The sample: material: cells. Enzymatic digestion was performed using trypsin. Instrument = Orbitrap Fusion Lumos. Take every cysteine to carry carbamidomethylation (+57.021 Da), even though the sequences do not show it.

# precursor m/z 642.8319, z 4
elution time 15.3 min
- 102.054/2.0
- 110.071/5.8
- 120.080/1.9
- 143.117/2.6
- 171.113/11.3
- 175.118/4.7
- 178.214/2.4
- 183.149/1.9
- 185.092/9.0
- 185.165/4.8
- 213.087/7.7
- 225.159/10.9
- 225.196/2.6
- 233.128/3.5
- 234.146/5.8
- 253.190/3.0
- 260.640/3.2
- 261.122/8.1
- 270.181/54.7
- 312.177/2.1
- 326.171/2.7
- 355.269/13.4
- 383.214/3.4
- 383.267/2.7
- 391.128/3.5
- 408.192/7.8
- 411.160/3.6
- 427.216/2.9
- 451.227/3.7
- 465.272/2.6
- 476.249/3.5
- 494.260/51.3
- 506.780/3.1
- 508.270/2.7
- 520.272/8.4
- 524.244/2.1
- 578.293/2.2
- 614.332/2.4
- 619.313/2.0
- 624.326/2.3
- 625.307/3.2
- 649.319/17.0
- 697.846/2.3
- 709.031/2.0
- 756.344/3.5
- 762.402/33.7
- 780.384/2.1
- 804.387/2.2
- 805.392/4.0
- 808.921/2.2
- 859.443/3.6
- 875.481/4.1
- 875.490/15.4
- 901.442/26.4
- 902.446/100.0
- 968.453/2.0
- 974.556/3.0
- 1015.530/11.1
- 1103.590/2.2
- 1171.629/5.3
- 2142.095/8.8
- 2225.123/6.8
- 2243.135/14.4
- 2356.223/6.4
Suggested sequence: DPLTSLSHTELEAAEVILEHAHR
Assignment confidence: secure, 99%
Mass error: +0.2 ppm
Explained intensity: 29%
Backbone bonds with an ion: 15 of 22
Precursor neutral mass: 2567.298 Da
What each peak is: immonium E 102.054, immonium H 110.071, y1+ 175.118, a2+ 185.092, b2+ 213.087, y4++ 260.640, y2+ 312.177, b3+ 326.171, y3+ 383.214, b4+ 427.216, internal LEHA 451.227, y4+ 520.272, y11-H2O++ 614.332, y5+ 649.319, b13++ 697.846, y6+ 762.402, y14++ 808.921, y15++ 859.443, y7+ 875.481, y8+ 974.556, y9+ 1103.590, y19+ 2142.095, y20-H2O+ 2225.123, y20+ 2243.135, y21+ 2356.223